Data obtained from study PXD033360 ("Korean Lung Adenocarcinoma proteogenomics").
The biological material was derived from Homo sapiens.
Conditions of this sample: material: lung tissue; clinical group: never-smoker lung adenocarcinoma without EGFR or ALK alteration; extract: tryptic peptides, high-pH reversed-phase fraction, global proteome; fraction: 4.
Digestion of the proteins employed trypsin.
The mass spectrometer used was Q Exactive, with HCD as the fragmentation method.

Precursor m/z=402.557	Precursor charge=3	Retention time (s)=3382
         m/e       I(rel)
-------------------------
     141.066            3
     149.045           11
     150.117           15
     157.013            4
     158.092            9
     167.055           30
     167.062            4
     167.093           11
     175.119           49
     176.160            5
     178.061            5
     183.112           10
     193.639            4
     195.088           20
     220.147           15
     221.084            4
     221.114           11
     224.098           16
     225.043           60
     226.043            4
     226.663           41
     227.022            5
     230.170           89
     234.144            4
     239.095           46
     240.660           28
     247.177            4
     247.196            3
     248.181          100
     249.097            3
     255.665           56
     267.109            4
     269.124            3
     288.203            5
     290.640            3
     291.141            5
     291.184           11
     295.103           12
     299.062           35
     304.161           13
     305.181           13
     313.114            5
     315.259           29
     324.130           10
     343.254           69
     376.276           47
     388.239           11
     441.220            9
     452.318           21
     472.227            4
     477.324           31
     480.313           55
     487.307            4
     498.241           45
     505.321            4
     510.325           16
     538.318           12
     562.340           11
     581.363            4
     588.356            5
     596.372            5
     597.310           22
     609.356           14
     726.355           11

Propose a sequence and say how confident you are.
[+229.1629]-LHEVGHER - confident

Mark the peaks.
y1-NH3 at 158.09, y1 at 175.12, y3 2+ at 221.11, intact tag at 230.17, b2 2+ at 240.66, y2 at 304.16, b3 2+ at 305.18, a1 at 315.26, int(GHE) at 324.13, b1 at 343.25, y3 at 441.22, a2 at 452.32, b2 at 480.31, y4 at 498.24, a3 at 581.36, y5 at 597.31, b3 at 609.36, y6 at 726.36

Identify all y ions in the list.
y1, y2, y3, y4, y5 and y6.

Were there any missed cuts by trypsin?
No, none.